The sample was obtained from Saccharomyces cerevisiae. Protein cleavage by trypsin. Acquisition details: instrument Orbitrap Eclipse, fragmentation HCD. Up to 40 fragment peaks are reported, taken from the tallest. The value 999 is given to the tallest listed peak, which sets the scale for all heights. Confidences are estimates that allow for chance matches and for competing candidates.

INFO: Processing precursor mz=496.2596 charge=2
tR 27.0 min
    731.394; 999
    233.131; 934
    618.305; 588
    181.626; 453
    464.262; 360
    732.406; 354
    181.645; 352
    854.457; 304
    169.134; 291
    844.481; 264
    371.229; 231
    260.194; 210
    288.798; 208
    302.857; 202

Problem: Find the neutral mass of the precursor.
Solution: Evaluating 2 × (m/z − 1.00728) gives 990.505 Da.

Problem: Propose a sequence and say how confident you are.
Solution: M[+15.9949]LLDDQLK
Confidence: secure

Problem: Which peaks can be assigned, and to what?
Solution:
260.19: y2
618.31: y5
731.39: y6
844.48: y7
371.23: y3-NH3
233.13: a2
464.26: prec-CH4SO^2

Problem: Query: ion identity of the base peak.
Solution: m/z 731.394 is labelled y6, which refers to the last 6 residues (LDDQLK), charge 1+.